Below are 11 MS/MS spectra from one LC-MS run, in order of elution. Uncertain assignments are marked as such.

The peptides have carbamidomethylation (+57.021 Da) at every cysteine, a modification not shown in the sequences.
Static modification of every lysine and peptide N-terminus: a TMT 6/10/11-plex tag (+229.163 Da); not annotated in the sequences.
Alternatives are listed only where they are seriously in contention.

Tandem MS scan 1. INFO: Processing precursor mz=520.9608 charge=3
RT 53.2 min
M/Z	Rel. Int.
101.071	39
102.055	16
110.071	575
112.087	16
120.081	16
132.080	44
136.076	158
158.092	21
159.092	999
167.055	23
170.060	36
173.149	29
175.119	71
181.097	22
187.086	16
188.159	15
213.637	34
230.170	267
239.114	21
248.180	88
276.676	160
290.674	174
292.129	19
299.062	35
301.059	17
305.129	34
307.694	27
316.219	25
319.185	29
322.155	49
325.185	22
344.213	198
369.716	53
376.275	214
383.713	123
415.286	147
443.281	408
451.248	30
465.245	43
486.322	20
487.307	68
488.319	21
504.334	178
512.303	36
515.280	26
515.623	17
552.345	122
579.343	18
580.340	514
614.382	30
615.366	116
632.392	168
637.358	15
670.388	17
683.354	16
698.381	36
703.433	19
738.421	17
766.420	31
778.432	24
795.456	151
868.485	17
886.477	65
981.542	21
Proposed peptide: SVYWYQQK as its M+1 isotope
Estimated confidence: secure
Lower-ranked matches: none
Mods: only the fixed ones
Calculated monoisotopic mass: 1558.8550 Da
Bond coverage: 5 of 7
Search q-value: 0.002
Precursor neutral mass: 1559.861 Da (M+1 peak)
Peak labels: 376.275 -> y1 +K, 504.334 -> y2 +Q, 632.392 -> y3 +Q, 795.456 -> y4 +Y, 981.542 -> y5 +W, 486.322 -> y2-H2O, 487.307 -> y2-NH3, 614.382 -> y3-H2O, 615.366 -> y3-NH3, 778.432 -> y4-NH3, 101.071 -> immonium Q, 136.076 -> immonium Y, 159.092 -> immonium W, 230.170 -> whole tag

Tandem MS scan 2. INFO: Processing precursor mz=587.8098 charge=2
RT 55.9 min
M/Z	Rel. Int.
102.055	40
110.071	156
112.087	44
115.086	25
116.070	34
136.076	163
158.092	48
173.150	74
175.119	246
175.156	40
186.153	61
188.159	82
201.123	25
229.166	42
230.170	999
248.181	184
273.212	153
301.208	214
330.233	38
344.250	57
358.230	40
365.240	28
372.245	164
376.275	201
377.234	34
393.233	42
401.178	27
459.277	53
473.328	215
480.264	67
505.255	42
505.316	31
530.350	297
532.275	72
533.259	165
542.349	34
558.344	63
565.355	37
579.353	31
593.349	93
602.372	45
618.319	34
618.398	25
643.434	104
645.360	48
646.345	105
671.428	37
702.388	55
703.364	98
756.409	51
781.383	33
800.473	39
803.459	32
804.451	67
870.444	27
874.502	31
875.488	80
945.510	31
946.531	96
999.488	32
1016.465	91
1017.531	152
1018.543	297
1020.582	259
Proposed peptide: YSLYNER as its M+1 isotope
Estimated confidence: favoured
Lower-ranked matches: none
Precursor neutral mass: 1173.605 Da (M+1 peak)
Peak labels: 175.119 -> y1 +R, 781.383 -> y6, 393.233 -> b1 +Y, 480.264 -> b2 +S, 593.349 -> b3 +L, 756.409 -> b4 +Y, 999.488 -> b6 +NE, 158.092 -> y1-NH3, 401.178 -> y3-NH3, 365.240 -> a1, 565.355 -> a3, 102.055 -> immonium E, 112.087 -> immonium R-NH3, 136.076 -> immonium Y, 230.170 -> whole tag

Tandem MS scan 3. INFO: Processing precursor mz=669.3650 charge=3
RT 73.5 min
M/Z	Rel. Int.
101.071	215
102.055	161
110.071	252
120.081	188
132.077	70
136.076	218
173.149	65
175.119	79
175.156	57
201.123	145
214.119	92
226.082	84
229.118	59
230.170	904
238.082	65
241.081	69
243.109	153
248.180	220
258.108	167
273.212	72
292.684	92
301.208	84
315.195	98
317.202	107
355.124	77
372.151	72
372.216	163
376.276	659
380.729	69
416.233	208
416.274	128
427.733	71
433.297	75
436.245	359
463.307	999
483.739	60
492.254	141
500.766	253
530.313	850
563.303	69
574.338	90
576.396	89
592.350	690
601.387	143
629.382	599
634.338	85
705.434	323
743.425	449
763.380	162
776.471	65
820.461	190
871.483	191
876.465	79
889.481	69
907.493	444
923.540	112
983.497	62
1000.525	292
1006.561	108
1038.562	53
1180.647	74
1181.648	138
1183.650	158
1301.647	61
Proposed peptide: SVNVNQEVSDLESK
Estimated confidence: secure
Lower-ranked matches: none
Mods: only the fixed ones
Calculated monoisotopic mass: 2005.0733 Da
Bond coverage: 13 of 13
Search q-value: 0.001
Protein: Complement C5 (A0A8C0P3T6)
Position in protein: 394-407
Precursor neutral mass: 2005.073 Da
Peak labels: 376.276 -> y1 +K, 463.307 -> y2 +S, 592.350 -> y3 +E, 705.434 -> y4 +L, 820.461 -> y5 +D, 907.493 -> y6 +S, 1006.561 -> y7 +V, 317.202 -> b1 +S, 416.274 -> b2 +V, 530.313 -> b3 +N, 629.382 -> b4 +V, 743.425 -> b5 +N, 871.483 -> b6 +Q, 1000.525 -> b7 +E, 1301.647 -> b10 +VSD, 574.338 -> y3-H2O, 889.481 -> y6-H2O, 983.497 -> b7-NH3, 601.387 -> a4, 201.123 -> int EV-CO, 214.119 -> int VN, 229.118 -> int EV, 243.109 -> int NQ, 258.108 -> int QE, 372.151 -> int NQE, 101.071 -> immonium Q, 102.055 -> immonium E, 230.170 -> whole tag

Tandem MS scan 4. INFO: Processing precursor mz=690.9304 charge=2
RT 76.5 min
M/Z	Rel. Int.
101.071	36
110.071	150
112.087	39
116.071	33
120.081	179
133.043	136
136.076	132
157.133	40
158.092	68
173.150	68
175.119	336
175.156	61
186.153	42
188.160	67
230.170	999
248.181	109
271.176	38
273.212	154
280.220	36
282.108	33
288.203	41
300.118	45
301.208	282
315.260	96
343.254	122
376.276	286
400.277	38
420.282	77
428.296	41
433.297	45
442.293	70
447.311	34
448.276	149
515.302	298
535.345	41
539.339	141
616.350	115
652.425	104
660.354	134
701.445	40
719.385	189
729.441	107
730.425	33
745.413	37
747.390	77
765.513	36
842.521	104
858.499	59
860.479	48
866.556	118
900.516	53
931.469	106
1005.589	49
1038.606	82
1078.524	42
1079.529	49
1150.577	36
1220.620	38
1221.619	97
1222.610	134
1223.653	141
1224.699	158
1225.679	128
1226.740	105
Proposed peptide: LGDTILYK
Estimated confidence: secure
Lower-ranked matches: none
Mods: only the fixed ones
Calculated monoisotopic mass: 1379.8430 Da
Bond coverage: 7 of 7
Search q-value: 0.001
Precursor neutral mass: 1379.846 Da
Peak labels: 376.276 -> y1 +K, 539.339 -> y2 +Y, 652.425 -> y3 +L, 765.513 -> y4 +I, 866.556 -> y5 +T, 1038.606 -> y7 +GD, 343.254 -> b1 +L, 400.277 -> b2 +G, 515.302 -> b3 +D, 616.350 -> b4 +T, 729.441 -> b5 +I, 842.521 -> b6 +L, 1005.589 -> b7 +Y, 315.260 -> a1, 701.445 -> a5, 136.076 -> immonium Y, 230.170 -> whole tag

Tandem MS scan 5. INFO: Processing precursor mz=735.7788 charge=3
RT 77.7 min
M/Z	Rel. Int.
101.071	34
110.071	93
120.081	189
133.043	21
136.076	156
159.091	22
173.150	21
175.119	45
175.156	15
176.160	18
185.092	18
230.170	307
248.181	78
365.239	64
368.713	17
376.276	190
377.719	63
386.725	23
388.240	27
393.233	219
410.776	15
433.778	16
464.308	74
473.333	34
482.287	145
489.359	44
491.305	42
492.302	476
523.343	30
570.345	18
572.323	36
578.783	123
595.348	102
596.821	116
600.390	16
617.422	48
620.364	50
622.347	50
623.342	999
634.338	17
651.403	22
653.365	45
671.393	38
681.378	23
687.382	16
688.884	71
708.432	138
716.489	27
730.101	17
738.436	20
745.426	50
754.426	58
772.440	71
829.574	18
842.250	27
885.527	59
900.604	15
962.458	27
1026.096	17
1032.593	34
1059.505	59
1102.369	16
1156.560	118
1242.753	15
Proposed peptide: KNFN[+0.9840]NDIALVQLK
Estimated confidence: favoured
Lower-ranked matches: KN[+0.9840]FNNDIALVQLK, outside chance
These differ only in where the modification sits.
Precursor neutral mass: 2204.315 Da
Peak labels (first sequence): 376.276 -> y1 +K, 489.359 -> y2 +L, 617.422 -> y3 +Q, 716.489 -> y4 +V, 829.574 -> y5 +L, 900.604 -> y6 +A, 1242.753 -> y9 +NDI, 482.287 -> b4++, 596.821 -> b6++ +ND, 653.365 -> b7++ +I, 688.884 -> b8++ +A, 745.426 -> b9++ +L, 600.390 -> y3-NH3, 730.101 -> p-NH3+++, 101.071 -> immonium Q, 120.081 -> immonium F, 230.170 -> whole tag

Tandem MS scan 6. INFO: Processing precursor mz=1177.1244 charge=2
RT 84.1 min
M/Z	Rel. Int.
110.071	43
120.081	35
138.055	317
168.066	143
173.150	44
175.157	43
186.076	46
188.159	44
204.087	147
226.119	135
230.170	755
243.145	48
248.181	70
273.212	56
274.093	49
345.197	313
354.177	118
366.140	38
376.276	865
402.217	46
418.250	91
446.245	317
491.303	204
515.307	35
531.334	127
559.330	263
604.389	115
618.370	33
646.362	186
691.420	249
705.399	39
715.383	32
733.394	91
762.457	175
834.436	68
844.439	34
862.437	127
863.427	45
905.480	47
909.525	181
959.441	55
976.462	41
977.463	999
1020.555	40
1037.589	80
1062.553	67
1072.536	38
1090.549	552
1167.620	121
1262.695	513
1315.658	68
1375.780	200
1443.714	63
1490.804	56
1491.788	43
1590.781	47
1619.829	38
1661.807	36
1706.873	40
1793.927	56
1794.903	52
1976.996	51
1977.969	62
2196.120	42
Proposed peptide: DTISSEDLPQQFASLDK as its M+1 isotope
Estimated confidence: secure
Lower-ranked matches: none
Mods: only the fixed ones
Calculated monoisotopic mass: 2351.2262 Da
Bond coverage: 15 of 16
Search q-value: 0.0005
Precursor neutral mass: 2352.234 Da (M+1 peak)
Peak labels: 376.276 -> y1 +K, 491.303 -> y2 +D, 604.389 -> y3 +L, 691.420 -> y4 +S, 762.457 -> y5 +A, 909.525 -> y6 +F, 1037.589 -> y7 +Q, 1262.695 -> y9 +PQ, 1375.780 -> y10 +L, 1490.804 -> y11 +D, 1706.873 -> y13 +SE, 1793.927 -> y14 +S, 345.197 -> b1 +D, 446.245 -> b2 +T, 559.330 -> b3 +I, 646.362 -> b4 +S, 733.394 -> b5 +S, 862.437 -> b6 +E, 977.463 -> b7 +D, 1090.549 -> b8 +L, 1315.658 -> b10 +PQ, 1443.714 -> b11 +Q, 1590.781 -> b12 +F, 1020.555 -> y7-NH3, 715.383 -> b5-H2O, 1072.536 -> b8-H2O, 418.250 -> a2, 531.334 -> a3, 618.370 -> a4, 705.399 -> a5, 834.436 -> a6, 1062.553 -> a8, 1167.620 -> p-H2O++, 226.119 -> int PQ, 354.177 -> int PQQ, 120.081 -> immonium F, 230.170 -> whole tag

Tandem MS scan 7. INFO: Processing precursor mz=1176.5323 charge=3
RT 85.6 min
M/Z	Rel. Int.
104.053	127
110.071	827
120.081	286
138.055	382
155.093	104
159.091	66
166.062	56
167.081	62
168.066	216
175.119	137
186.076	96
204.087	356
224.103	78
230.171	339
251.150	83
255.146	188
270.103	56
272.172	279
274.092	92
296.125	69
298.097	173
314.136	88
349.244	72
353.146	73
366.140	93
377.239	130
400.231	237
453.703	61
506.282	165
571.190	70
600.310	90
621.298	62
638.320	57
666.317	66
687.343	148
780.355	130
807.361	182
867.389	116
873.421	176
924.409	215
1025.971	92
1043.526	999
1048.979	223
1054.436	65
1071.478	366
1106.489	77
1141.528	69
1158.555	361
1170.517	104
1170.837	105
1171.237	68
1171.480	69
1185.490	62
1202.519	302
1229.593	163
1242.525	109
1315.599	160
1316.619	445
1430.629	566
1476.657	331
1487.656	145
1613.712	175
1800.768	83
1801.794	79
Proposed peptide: FECNSGFMLDGPSEIHCSAN[+0.9840]GIWSAEQPR as its M+1 isotope
Estimated confidence: probable
Lower-ranked matches: none
Mods: deamidation on N20
Calculated monoisotopic mass: 3525.5591 Da
Bond coverage: 24 of 28
Protein: Complement factor H (CFH, A0A8C0S2A6)
Position in protein: 176-204
Precursor neutral mass: 3526.575 Da (M+1 peak)
Peak labels: 175.119 -> y1 +R, 272.172 -> y2 +P, 400.231 -> y3 +Q, 600.310 -> y5 +AE, 687.343 -> y6 +S, 873.421 -> y7 +W, 1043.526 -> y9 +GI, 1158.555 -> y10 +N[+0.9840], 1229.593 -> y11 +A, 1316.619 -> y12 +S, 1476.657 -> y13 +C, 1613.712 -> y14 +H, 807.361 -> y14++, 1048.979 -> y19++, 1106.489 -> y20++ +D, 377.239 -> b1 +F, 506.282 -> b2 +E, 666.317 -> b3 +C, 780.355 -> b4 +N, 867.389 -> b5 +S, 924.409 -> b6 +G, 1071.478 -> b7 +F, 1202.519 -> b8 +M, 1315.599 -> b9 +L, 1430.629 -> b10 +D, 1487.656 -> b11 +G, 1800.768 -> b14 +PSE, 1025.971 -> b16++ +IH, 1242.525 -> b20++, 255.146 -> y2-NH3, 1141.528 -> y10-NH3, 1185.490 -> b8-NH3, 349.244 -> a1, 638.320 -> a3, 1170.517 -> p-NH3+++, 251.150 -> int IH, 270.103 -> int HC-CO, 296.125 -> int PSE-H2O, 298.097 -> int HC, 314.136 -> int PSE, 104.053 -> immonium M, 110.071 -> immonium H, 120.081 -> immonium F, 159.091 -> immonium W, 230.171 -> whole tag

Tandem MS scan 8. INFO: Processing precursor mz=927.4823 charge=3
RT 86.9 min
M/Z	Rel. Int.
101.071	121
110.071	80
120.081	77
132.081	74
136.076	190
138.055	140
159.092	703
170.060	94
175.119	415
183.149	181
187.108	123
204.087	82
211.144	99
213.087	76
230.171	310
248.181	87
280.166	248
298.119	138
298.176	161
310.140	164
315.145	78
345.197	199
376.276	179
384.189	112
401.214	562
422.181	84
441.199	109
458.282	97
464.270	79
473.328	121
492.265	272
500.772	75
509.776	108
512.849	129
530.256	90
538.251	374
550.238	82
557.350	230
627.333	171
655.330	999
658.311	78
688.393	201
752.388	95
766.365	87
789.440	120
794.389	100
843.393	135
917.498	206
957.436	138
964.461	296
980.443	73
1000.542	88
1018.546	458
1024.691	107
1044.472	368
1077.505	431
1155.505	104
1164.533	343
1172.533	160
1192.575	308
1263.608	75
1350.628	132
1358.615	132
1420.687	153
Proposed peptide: DIVMTQTPLSLSVSPGETASISCR as its M+2 isotope
Estimated confidence: secure
Lower-ranked matches: none
Mods: only the fixed ones
Calculated monoisotopic mass: 2777.4142 Da
Bond coverage: 15 of 23
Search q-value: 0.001
Precursor neutral mass: 2779.425 Da (M+2 peak)
Peak labels: 175.119 -> y1 +R, 422.181 -> y3 +SC, 794.389 -> y7, 980.443 -> y9 +GE, 1077.505 -> y10 +P, 1164.533 -> y11 +S, 1263.608 -> y12 +V, 1350.628 -> y13 +S, 345.197 -> b1 +D, 458.282 -> b2 +I, 557.350 -> b3 +V, 688.393 -> b4 +M, 789.440 -> b5 +T, 917.498 -> b6 +Q, 1018.546 -> b7 +T, 1000.542 -> b7-H2O, 280.166 -> int PLS-H2O, 298.176 -> int PLS, 101.071 -> immonium Q, 230.171 -> whole tag

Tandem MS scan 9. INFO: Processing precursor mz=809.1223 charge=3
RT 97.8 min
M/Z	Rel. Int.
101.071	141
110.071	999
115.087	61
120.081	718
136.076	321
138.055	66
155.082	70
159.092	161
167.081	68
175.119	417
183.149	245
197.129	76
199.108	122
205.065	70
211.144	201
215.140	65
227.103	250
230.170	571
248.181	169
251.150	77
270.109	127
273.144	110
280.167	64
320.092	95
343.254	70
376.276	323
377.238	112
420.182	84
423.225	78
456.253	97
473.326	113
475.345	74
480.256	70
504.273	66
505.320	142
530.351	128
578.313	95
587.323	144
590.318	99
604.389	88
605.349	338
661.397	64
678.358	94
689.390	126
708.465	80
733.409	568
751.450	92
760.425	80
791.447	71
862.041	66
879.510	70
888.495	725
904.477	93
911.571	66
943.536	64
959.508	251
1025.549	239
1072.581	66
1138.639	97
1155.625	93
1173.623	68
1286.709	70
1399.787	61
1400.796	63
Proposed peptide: FLDQPEITLLHPIIQFDR as its M+1 isotope
Estimated confidence: secure
Lower-ranked matches: none
Mods: only the fixed ones
Calculated monoisotopic mass: 2423.3416 Da
Bond coverage: 12 of 17
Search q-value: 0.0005
Protein: Thyroxine-binding globulin (SERPINA7, A0A8I3P7Z6)
Position in protein: 396-413
Precursor neutral mass: 2424.345 Da (M+1 peak)
Peak labels: 175.119 -> y1 +R, 678.358 -> y5, 791.447 -> y6 +I, 888.495 -> y7 +P, 1025.549 -> y8 +H, 1138.639 -> y9 +L, 377.238 -> b1 +F, 605.349 -> b3 +LD, 733.409 -> b4 +Q, 959.508 -> b6 +PE, 1072.581 -> b7 +I, 1173.623 -> b8 +T, 1286.709 -> b9 +L, 1399.787 -> b10 +L, 420.182 -> y3-NH3, 504.273 -> y8-H2O++, 1155.625 -> b8-H2O, 760.425 -> b11-NH3++, 183.149 -> int PI-CO, 197.129 -> int IT-H2O, 199.108 -> int PE-CO, 211.144 -> int PI, 215.140 -> int IT, 227.103 -> int PE, 251.150 -> int LH, 101.071 -> immonium Q, 110.071 -> immonium H, 120.081 -> immonium F, 230.170 -> whole tag, 1400.796 -> b10 iso1

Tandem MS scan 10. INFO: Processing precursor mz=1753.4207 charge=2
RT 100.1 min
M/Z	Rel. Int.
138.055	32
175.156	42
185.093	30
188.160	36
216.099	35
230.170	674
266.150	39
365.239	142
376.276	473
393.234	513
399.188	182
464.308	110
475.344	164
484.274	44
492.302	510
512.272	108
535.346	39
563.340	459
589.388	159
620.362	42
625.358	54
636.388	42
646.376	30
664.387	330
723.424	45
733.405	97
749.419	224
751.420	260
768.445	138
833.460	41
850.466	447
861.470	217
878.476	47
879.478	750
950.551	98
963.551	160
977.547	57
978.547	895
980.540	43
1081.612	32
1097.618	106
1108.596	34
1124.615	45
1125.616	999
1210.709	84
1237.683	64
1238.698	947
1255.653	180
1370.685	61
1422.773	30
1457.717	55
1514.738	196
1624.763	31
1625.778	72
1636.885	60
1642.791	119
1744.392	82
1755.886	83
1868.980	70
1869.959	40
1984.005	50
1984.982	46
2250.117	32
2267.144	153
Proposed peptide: YVATSQVFLPSVDIIQGSDEYITCNVK as its M+1 isotope
Estimated confidence: secure
Lower-ranked matches: none
Mods: only the fixed ones
Calculated monoisotopic mass: 3503.8264 Da
Bond coverage: 24 of 26
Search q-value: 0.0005
Precursor neutral mass: 3504.827 Da (M+1 peak)
Peak labels: 376.276 -> y1 +K, 475.344 -> y2 +V, 589.388 -> y3 +N, 749.419 -> y4 +C, 850.466 -> y5 +T, 963.551 -> y6 +I, 1255.653 -> y8 +EY, 1370.685 -> y9 +D, 1457.717 -> y10 +S, 1514.738 -> y11 +G, 1642.791 -> y12 +Q, 1755.886 -> y13 +I, 1868.980 -> y14 +I, 1984.005 -> y15 +D, 2267.144 -> y18 +PSV, 393.234 -> b1 +Y, 492.302 -> b2 +V, 563.340 -> b3 +A, 664.387 -> b4 +T, 751.420 -> b5 +S, 879.478 -> b6 +Q, 978.547 -> b7 +V, 1125.616 -> b8 +F, 1238.698 -> b9 +L, 1422.773 -> b11 +PS, 1636.885 -> b13 +VD, 1625.778 -> y12-NH3, 2250.117 -> y18-NH3, 646.376 -> b4-H2O, 733.405 -> b5-H2O, 861.470 -> b6-H2O, 1108.596 -> b8-NH3, 365.239 -> a1, 464.308 -> a2, 535.346 -> a3, 636.388 -> a4, 723.424 -> a5, 950.551 -> a7, 1097.618 -> a8, 1210.709 -> a9, 185.093 -> int PS, 216.099 -> int SQ, 399.188 -> int PSVD, 512.272 -> int PSVDI, 625.358 -> int PSVDII, 230.170 -> whole tag

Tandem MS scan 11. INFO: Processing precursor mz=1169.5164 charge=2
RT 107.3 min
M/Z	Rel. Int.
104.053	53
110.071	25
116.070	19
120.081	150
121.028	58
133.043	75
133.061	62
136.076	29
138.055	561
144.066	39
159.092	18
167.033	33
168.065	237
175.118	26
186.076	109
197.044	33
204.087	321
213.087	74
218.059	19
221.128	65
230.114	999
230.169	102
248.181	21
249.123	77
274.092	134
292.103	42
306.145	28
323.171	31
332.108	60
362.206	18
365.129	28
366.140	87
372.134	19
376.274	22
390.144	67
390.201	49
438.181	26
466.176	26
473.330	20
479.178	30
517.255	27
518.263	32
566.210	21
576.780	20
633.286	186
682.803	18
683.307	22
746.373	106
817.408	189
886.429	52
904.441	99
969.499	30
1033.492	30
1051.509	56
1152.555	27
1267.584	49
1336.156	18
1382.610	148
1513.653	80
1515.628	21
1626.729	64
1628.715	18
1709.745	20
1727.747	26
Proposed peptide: CQDLASFTDDM[+15.9949]ITFGCPN as its M+1 isotope
Estimated confidence: probable
Lower-ranked matches: none
Mods: oxidation on M11
Calculated monoisotopic mass: 2335.9962 Da
Bond coverage: 13 of 17
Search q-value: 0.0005
Protein: Complement C3 (C3, A0A8C0NYP3)
Position in protein: 1696-1713
Precursor neutral mass: 2337.018 Da (M+1 peak)
Peak labels: 133.061 -> y1 +N, 230.114 -> y2 +P, 390.144 -> y3 +C, 390.201 -> b1 +C, 518.263 -> b2 +Q, 633.286 -> b3 +D, 746.373 -> b4 +L, 817.408 -> b5 +A, 904.441 -> b6 +S, 1051.509 -> b7 +F, 1152.555 -> b8 +T, 1267.584 -> b9 +D, 1382.610 -> b10 +D, 213.087 -> y2-NH3, 372.134 -> y3-H2O, 886.429 -> b6-H2O, 1033.492 -> b7-H2O, 362.206 -> a1, 218.059 -> int GC, 221.128 -> int FT-CO, 249.123 -> int FT, 306.145 -> int ASF, 332.108 -> int TDD, 365.129 -> int FGC, 466.176 -> int TFGC, 479.178 -> int FTDD, 104.053 -> immonium M, 120.081 -> immonium F, 133.043 -> immonium C(cam), 230.169 -> whole tag

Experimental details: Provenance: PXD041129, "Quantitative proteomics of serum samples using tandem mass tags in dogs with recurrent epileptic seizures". The sample material stems from Canis lupus. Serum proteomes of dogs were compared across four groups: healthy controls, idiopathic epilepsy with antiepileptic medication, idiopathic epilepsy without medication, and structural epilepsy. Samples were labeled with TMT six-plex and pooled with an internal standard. Conditions of this sample: material: serum. The proteins were cleaved with trypsin. The instrument was Q Exactive.